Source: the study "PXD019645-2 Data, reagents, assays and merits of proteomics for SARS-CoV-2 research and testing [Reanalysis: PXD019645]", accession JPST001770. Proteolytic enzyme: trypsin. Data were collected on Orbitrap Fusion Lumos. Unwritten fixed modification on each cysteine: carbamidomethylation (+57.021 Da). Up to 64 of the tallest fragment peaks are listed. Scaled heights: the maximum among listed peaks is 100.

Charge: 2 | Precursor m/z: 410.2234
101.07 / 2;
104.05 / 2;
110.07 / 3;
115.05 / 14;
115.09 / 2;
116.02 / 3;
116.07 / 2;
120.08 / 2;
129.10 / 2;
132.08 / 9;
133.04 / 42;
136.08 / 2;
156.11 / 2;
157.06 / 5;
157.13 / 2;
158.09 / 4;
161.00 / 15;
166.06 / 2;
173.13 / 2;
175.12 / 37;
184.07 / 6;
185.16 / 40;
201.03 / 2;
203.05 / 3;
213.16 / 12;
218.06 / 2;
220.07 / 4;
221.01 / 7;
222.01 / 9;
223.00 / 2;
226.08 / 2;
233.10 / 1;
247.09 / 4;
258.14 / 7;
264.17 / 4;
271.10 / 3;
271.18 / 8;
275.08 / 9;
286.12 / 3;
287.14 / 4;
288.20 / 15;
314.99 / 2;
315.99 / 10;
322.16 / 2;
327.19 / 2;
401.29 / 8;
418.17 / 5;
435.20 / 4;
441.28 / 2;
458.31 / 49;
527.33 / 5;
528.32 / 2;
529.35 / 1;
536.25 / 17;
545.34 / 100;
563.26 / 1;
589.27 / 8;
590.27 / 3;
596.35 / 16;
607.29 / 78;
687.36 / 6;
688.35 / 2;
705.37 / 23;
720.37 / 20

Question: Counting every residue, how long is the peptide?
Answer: Residue count: 7.

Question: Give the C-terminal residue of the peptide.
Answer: R, arginine.

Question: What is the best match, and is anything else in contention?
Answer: VLATMER 0.98

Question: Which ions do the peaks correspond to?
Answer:
immonium M	104.05
y1-17	158.09
y1	175.12
a2	185.16
b2	213.16
y2-17	287.14
y3-17	418.17
y3	435.20
y4	536.25
y5-18	589.27
y5	607.29
y6	720.37

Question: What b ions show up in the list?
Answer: b2.

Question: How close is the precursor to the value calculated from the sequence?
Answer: The calculated value is m/z 410.2233, and the resulting error is +0.3 ppm.